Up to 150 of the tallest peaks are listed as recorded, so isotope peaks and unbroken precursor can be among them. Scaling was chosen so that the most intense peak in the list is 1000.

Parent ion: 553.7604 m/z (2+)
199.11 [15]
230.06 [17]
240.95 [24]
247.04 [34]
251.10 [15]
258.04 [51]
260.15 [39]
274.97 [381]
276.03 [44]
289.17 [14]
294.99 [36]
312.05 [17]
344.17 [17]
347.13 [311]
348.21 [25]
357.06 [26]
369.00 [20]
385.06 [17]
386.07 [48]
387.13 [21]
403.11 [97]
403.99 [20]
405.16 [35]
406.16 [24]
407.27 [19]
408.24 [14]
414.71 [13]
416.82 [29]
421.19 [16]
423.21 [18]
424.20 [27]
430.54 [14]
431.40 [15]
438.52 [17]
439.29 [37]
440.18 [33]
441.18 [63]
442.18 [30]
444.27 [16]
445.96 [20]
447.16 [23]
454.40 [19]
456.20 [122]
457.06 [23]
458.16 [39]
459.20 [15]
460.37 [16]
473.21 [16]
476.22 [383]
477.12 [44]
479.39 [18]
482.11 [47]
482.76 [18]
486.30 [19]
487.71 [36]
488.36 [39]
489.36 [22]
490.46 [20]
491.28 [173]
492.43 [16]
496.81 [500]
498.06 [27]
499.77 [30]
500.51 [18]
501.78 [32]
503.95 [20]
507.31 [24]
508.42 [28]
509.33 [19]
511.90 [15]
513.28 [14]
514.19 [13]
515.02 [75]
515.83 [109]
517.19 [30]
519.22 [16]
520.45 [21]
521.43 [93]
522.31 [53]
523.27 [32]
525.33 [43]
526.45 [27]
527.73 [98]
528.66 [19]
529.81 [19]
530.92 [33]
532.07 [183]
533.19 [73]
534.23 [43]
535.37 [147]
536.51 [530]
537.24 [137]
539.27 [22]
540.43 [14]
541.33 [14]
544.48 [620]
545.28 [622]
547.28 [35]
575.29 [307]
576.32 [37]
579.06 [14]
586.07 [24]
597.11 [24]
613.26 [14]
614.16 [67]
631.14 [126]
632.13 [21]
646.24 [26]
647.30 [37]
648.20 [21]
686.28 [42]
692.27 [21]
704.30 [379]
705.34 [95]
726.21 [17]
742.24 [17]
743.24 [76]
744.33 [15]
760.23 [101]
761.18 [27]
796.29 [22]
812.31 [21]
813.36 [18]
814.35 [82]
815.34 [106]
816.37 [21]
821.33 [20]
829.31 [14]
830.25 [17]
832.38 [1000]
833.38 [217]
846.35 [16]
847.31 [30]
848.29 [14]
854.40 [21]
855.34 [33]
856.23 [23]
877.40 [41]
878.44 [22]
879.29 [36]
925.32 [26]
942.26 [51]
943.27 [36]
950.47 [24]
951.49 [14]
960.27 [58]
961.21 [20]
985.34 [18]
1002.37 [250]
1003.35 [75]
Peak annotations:
y2	260.15
y3	347.13
y4	476.22
y5	575.29
y6	704.30
y7	832.38
y8++	496.81
b2	274.97
b3	403.11
b4	532.07
b5	631.14
b6	760.23
b7	847.31
b8	960.27
y4-H2O	458.16
y6-H2O	686.28
y7-H2O	814.35
y7-NH3	815.34
b2-NH3	258.04
b3-NH3	386.07
b5-NH3	614.16
b6-NH3	743.24
a2	247.04
precursor-H2O++	544.48
b3 M+1	403.99
y4 M+1	477.12
b4 M+1	533.19
y5 M+1	576.32
b5 M+1	632.13
y6 M+1	705.34
b6-NH3 M+1	744.33
b6 M+1	761.18
y7-NH3 M+1	816.37
y7 M+1	833.38
b7 M+1	848.29
b8 M+1	961.21
Sequence: NC(cam)QEVESLK - 99%
Mods: carbamidomethylation on C2 | Calculated monoisotopic mass: 1105.5074 Da | Precursor error: -1.0 ppm | Explained intensity: 54% | Backbone bonds with an ion: 8 of 8 | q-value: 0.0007 | Precursor neutral mass: 1105.506 Da | Stretches of unproven order: none

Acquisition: Recorded for this sample: run type: standard; material: synthetic tryptic peptide pool. Instrument used: Orbitrap Fusion ETD. Fragmentation used: CID. The fragment scans are low resolution (about ±0.5 m/z). Origin: chemical peptide synthesis.